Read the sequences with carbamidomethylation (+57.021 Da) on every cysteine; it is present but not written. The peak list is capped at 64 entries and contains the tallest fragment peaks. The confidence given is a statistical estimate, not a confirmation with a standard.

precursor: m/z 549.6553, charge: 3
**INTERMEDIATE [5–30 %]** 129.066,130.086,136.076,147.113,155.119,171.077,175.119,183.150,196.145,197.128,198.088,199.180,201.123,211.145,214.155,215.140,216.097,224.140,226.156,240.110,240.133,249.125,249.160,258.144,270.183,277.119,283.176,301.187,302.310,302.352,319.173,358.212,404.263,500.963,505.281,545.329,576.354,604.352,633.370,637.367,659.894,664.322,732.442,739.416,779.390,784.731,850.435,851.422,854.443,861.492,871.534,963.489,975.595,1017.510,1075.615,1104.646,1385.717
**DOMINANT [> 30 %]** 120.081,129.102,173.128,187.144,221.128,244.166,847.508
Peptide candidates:
1. AGSITIEKPLFFVPK (prob. 99%)
Modified residues: none
Calculated monoisotopic mass: 1645.9443 Da
Precursor error: -0.2 ppm
Backbone bonds with an ion: 9 of 14
Fragment ions:
mz,ion
120.08,F immonium
129.07,b2
129.10,y1-18
130.09,y1-17
147.11,y1
198.09,b3-18
216.10,b3
226.16,y2-18
240.13,int(GSI-18)
244.17,y2
258.14,int(GSI)
358.21,int(PLF)
505.28,int(PLFF)
604.35,int(PLFFV)
637.37,y5
659.89,y11^2+
847.51,y7
975.60,y8
1104.65,y9

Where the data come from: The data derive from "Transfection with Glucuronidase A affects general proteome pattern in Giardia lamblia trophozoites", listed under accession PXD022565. Species of origin: Giardia duodenalis assemblage B. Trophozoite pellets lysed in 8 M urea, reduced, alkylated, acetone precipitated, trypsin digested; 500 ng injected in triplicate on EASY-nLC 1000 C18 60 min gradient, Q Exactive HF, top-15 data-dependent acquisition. Sample conditions: strain: WBC6; material: trophozoites; genotype: wild type (untransfected); medium: modified TYI-S-33. Protease for the digest: trypsin. Acquired on Q Exactive HF with HCD.